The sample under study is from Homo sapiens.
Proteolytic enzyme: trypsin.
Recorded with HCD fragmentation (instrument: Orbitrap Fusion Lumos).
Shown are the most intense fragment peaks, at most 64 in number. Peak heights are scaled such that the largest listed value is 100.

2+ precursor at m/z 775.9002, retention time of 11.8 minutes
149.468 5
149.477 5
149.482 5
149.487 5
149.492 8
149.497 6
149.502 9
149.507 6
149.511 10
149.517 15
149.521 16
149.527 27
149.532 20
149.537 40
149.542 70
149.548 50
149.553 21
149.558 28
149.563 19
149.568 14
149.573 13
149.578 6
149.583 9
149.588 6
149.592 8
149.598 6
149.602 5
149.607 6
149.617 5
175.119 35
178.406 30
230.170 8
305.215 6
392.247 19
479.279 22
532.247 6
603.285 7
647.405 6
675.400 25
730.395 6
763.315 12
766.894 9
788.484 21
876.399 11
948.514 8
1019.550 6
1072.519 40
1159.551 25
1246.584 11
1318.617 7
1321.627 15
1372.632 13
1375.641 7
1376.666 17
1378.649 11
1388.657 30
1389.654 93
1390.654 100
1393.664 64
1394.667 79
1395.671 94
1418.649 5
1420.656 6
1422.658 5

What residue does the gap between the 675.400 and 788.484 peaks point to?
Gap of 113.084 observed, consistent with residue mass 113.084 for leucine or isoleucine (L/I).

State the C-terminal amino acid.
Arginine, i.e. R.

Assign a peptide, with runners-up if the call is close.
1. [+304.2071]-SSPVIC[+57.0215]AGGQDR 99%

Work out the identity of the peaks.
- 1072.519: y10
- 175.119: y1
- 1159.551: y11
- 675.400: b4
- 479.279: b2
- 788.484: b5
- 392.247: b1
- 763.315: y7
- 876.399: y8
- 766.894: parent-H2O++
- 948.514: b6
- 603.285: y6
- 647.405: a4
- 532.247: y5
- 1019.550: b7
- 305.215: intact tag

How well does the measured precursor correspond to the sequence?
Expected m/z 775.8994; deviation +1.0 ppm.

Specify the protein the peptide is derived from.
Poly(rC)-binding protein 1 (PCBP1, Q15365), residues 189 to 200.